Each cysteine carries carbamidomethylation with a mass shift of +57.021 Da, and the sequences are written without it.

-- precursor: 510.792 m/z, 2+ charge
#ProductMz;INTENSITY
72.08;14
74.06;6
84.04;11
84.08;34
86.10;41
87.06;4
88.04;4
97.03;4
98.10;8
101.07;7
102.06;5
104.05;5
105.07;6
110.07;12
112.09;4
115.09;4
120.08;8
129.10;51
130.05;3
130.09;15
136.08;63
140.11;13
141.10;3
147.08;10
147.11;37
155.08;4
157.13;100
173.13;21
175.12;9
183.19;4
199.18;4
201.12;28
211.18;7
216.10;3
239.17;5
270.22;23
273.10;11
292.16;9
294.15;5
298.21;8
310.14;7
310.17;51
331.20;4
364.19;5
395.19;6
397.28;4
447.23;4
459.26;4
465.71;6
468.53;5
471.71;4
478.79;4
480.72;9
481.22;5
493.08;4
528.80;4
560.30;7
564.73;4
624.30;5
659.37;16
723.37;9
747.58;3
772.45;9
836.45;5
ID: ALIVTQTM(ox)K
Chance of being right: 0.80
Labelled peaks: 72.08: imm V, 74.06: imm T, 84.04: imm Q-NH3, 84.08: imm K-NH3, 86.10: imm L/I, 101.07: imm Q, 104.05: imm M, 129.10: y1-H2O, 130.09: y1-NH3, 147.11: y1, 157.13: a2, 270.22: a3, 294.15: y2, 298.21: b3, 331.20: y3-CH4SO, 395.19: y3, 397.28: b4, 459.26: y4-CH4SO, 478.79: precursor-CH4SO^2, 560.30: y5-CH4SO, 624.30: y5, 723.37: y6, 772.45: y7-CH4SO, 836.45: y7

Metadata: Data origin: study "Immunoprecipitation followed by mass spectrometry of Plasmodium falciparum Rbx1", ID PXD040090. Species sampled: Plasmodium falciparum 3D7. Interaction partners of the Plasmodium falciparum RING-box protein Rbx1 were identified by Myc-Trap immunoprecipitation from parasites episomally expressing myc-tagged PfRbx1. Wild type D10 parasites processed the same way served as the control, with three experiments each. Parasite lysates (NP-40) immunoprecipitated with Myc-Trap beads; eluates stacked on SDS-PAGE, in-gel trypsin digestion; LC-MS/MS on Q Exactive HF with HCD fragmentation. Sample conditions: genotype: episomal PfRbx1-myc expression; treatment: Myc-Trap immunoprecipitation; extract: anti-Myc immunoprecipitate eluate. Protease: trypsin. Spectra from Q Exactive HF, fragmentation method HCD.